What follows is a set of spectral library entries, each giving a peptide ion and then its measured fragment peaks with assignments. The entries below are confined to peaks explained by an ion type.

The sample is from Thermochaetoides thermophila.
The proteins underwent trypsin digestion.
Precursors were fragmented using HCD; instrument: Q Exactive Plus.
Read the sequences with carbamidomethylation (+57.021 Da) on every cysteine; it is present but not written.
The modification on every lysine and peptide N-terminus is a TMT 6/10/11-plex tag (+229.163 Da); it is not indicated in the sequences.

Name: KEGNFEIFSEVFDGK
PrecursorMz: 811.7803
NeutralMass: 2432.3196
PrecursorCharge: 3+
mzs: [120.081, 230.170, 376.275, 433.296, 444.270, 517.805, 548.323, 582.326, 638.868, 695.392, 712.400, 746.913, 755.919, 794.461, 805.775, 820.439, 869.974, 923.503, 1001.018, 1010.534, 1157.602, 1163.645, 1276.725]
intensities: [205, 305, 377, 540, 53, 77, 332, 999, 650, 585, 360, 145, 262, 238, 77, 422, 160, 134, 87, 318, 214, 161, 69]
ion: ["F immonium", "whole tag", "y1", "y2", "b4++", "b5++", "y3", "b6++", "b7++", "y4", "b8++", "b9-H2O++", "b9++", "y5", "precursor-H2O+++", "b10++", "b11++", "y6", "b13++", "y7", "y8", "b6", "b7"]
Confidence: high

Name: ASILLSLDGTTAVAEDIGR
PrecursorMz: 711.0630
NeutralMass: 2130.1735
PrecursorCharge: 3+
mzs: [171.112, 173.128, 175.118, 183.112, 201.123, 229.117, 230.169, 232.139, 316.149, 345.223, 388.238, 429.231, 460.249, 473.328, 483.310, 501.322, 589.293, 614.406, 660.330, 727.490, 759.399, 796.511, 814.521, 830.436, 909.596, 927.609, 931.483, 1032.523, 1042.630, 1071.540, 1089.553, 1099.655, 1182.680, 1186.567, 1204.577]
intensities: [53, 92, 162, 70, 146, 61, 94, 89, 120, 334, 107, 51, 143, 85, 51, 345, 160, 999, 608, 774, 728, 478, 570, 556, 125, 101, 452, 135, 223, 81, 283, 90, 55, 118, 252]
ion: ["int. AV", "int. SI-CO", "y1", "int. SI-H2O", "int. SI", "int. LD", "whole tag", "y2", "int. SLD", "y3", "b2", "int. LSLD", "y4", "a3", "b3-H2O", "b3", "y5", "b4", "y6", "b5", "y7", "b6-H2O", "b6", "y8", "b7-H2O", "b7", "y9", "y10", "b8", "y11-H2O", "y11", "b9", "b10-H2O", "y12-H2O", "y12"]
Confidence: high

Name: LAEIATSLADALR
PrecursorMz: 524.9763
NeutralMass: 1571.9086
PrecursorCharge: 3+
mzs: [155.081, 157.133, 161.092, 171.076, 173.092, 173.128, 175.119, 185.128, 189.087, 201.123, 230.170, 258.108, 271.176, 288.202, 300.155, 343.253, 359.239, 387.186, 414.290, 450.246, 457.239, 474.266, 515.337, 518.972, 519.306, 543.333, 545.303, 571.307, 628.421, 656.417, 658.385, 699.459, 727.455, 745.419, 828.508, 846.466, 897.522, 899.490, 915.533, 917.503]
intensities: [29, 28, 31, 59, 27, 77, 120, 39, 30, 30, 30, 29, 31, 26, 22, 52, 307, 21, 99, 27, 20, 347, 57, 25, 28, 999, 934, 22, 66, 945, 401, 23, 490, 459, 85, 349, 221, 60, 88, 89]
ion: ["int. AT-H2O", "int. IA-CO", "int. TS-CO", "int. TS-H2O", "int. AT", "int. SL-CO", "y1", "int. IA", "int. TS", "int. SL", "whole tag", "int. ADA", "y2-NH3", "y2", "int. LAD", "b1", "y3", "int. SLAD", "b2", "y9-H2O++", "y4-NH3", "y4", "a3", "precursor-H2O+++", "precursor-NH3+++", "b3", "y5", "y11-H2O++", "a4", "b4", "y6", "a5", "b5", "y7", "b6", "y8", "b7-H2O", "y9-H2O", "b7", "y9"]
Confidence: high

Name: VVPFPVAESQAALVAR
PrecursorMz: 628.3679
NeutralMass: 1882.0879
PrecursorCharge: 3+
mzs: [120.081, 169.133, 175.119, 197.128, 201.087, 230.170, 246.155, 268.165, 329.237, 345.224, 397.206, 428.306, 458.308, 529.344, 600.383, 644.434, 672.427, 711.417, 728.441, 815.472, 840.552, 868.549, 939.583, 944.511, 997.537, 998.533, 1015.551, 1068.623, 1114.619, 1211.670]
intensities: [68, 97, 66, 57, 43, 90, 47, 59, 70, 55, 29, 327, 66, 139, 217, 97, 999, 40, 118, 245, 27, 119, 54, 185, 28, 34, 330, 29, 92, 50]
ion: ["F immonium", "int. VP-CO", "y1", "int. VP", "int. AE", "whole tag", "y2", "int. PVA", "b1", "y3", "int. PVAE", "b2", "y4", "y5", "y6", "a4", "b4", "y7-NH3", "y7", "y8", "a6", "b6", "b7", "y9", "y10-H2O", "y10-NH3", "y10", "b8", "y11", "y12"]
Confidence: high